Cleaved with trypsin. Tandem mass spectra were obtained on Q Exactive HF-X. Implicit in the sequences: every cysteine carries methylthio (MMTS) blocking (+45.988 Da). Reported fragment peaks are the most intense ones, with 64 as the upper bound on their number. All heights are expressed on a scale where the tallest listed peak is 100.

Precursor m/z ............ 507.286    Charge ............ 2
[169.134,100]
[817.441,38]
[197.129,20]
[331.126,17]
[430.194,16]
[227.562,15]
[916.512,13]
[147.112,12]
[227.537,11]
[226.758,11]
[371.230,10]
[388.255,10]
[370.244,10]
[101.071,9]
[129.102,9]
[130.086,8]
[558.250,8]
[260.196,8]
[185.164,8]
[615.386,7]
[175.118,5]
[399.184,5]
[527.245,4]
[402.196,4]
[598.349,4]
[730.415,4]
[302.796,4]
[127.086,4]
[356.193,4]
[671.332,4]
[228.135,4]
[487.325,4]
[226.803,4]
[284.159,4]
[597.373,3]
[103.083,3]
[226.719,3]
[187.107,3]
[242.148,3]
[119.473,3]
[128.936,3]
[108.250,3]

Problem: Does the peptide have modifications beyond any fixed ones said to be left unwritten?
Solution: Negative.

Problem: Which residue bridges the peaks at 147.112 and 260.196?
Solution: Delta = 113.084; match: leucine or isoleucine (L/I) (residue mass 113.084).

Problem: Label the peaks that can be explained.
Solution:
- 147.112: y1
- 260.196: y2
- 388.255: y3
- 487.325: y4
- 615.386: y5
- 730.415: y6
- 817.441: y7
- 916.512: y8
- 197.129: b2
- 284.159: b3
- 399.184: b4
- 527.245: b5
- 129.102: y1-H2O
- 130.086: y1-NH3
- 370.244: y3-H2O
- 371.230: y3-NH3
- 598.349: y5-NH3
- 169.134: a2
- 187.107: VS internal
- 228.135: QV internal
- 242.148: QI internal
- 331.126: SDQ internal
- 356.193: QVQ internal
- 430.194: VSDQ internal
- 101.071: imm. Q

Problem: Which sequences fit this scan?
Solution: PVSDQVQIK (confidence 99%)